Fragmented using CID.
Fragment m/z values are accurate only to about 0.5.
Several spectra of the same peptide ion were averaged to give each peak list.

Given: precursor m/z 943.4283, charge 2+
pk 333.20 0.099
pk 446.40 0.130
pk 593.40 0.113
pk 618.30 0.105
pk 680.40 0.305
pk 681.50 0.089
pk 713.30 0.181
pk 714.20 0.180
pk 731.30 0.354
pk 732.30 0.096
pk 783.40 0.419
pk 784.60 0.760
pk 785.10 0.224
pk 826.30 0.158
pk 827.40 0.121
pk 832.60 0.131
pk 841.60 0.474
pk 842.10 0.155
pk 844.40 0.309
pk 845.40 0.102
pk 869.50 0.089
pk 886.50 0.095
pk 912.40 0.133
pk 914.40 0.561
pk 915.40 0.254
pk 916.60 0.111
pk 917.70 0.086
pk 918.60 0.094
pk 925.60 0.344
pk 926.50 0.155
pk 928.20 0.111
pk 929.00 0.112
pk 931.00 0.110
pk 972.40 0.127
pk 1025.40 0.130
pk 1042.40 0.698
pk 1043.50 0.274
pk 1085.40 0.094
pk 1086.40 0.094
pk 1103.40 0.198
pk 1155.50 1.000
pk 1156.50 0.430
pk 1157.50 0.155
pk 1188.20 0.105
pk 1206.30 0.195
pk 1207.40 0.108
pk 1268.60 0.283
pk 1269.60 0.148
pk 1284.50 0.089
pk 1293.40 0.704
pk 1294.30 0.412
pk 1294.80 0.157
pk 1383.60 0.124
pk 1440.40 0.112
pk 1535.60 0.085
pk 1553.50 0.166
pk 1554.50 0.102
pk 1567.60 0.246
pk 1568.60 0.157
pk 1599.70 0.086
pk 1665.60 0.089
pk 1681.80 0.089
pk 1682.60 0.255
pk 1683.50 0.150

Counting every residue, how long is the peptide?
It contains 17 residues.

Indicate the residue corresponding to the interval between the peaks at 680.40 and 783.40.
Here the gap is 103.00, a match for cysteine (C) with its residue mass of 103.01.

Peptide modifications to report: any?
None to report.

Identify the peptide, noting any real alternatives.
  TCNPSDILQMCSFLEGK - near certain

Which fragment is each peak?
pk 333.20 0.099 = y3+
pk 446.40 0.130 = y4+
pk 593.40 0.113 = y5+
pk 618.30 0.105 = b6+
pk 680.40 0.305 = y6+
pk 681.50 0.089 = y6+ isotope
pk 713.30 0.181 = b7-H2O+
pk 714.20 0.180 = unassigned
pk 731.30 0.354 = b7+
pk 732.30 0.096 = b7+ isotope
pk 783.40 0.419 = y7+
pk 784.60 0.760 = y14++
pk 785.10 0.224 = unassigned
pk 826.30 0.158 = b8-H2O+
pk 827.40 0.121 = unassigned
pk 832.60 0.131 = unassigned
pk 841.60 0.474 = y15++
pk 842.10 0.155 = unassigned
pk 844.40 0.309 = b8+
pk 845.40 0.102 = b8+ isotope
pk 869.50 0.089 = unassigned
pk 886.50 0.095 = unassigned
pk 912.40 0.133 = unassigned
pk 914.40 0.561 = y8+
pk 915.40 0.254 = y8+ isotope
pk 916.60 0.111 = unassigned
pk 917.70 0.086 = unassigned
pk 918.60 0.094 = unassigned
pk 925.60 0.344 = unassigned
pk 926.50 0.155 = unassigned
pk 928.20 0.111 = unassigned
pk 929.00 0.112 = unassigned
pk 931.00 0.110 = unassigned
pk 972.40 0.127 = b9+
pk 1025.40 0.130 = y9-NH3+
pk 1042.40 0.698 = y9+
pk 1043.50 0.274 = y9+ isotope
pk 1085.40 0.094 = b10-H2O+
pk 1086.40 0.094 = unassigned
pk 1103.40 0.198 = b10+
pk 1155.50 1.000 = y10+
pk 1156.50 0.430 = y10+ isotope
pk 1157.50 0.155 = unassigned
pk 1188.20 0.105 = unassigned
pk 1206.30 0.195 = b11+
pk 1207.40 0.108 = b11+ isotope
pk 1268.60 0.283 = y11+
pk 1269.60 0.148 = y11+ isotope
pk 1284.50 0.089 = unassigned
pk 1293.40 0.704 = b12+
pk 1294.30 0.412 = b12+ isotope
pk 1294.80 0.157 = unassigned
pk 1383.60 0.124 = y12+
pk 1440.40 0.112 = b13+
pk 1535.60 0.085 = b14-H2O+
pk 1553.50 0.166 = b14+
pk 1554.50 0.102 = b14+ isotope
pk 1567.60 0.246 = y14+
pk 1568.60 0.157 = y14+ isotope
pk 1599.70 0.086 = unassigned
pk 1665.60 0.089 = b15-NH3+
pk 1681.80 0.089 = y15+
pk 1682.60 0.255 = b15+
pk 1683.50 0.150 = b15+ isotope

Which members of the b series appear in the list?
b6, b7, b8, b9, b10, b11, b12, b13, b14 and b15.

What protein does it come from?
Ovotransferrin (P02789), residues 689 to 705.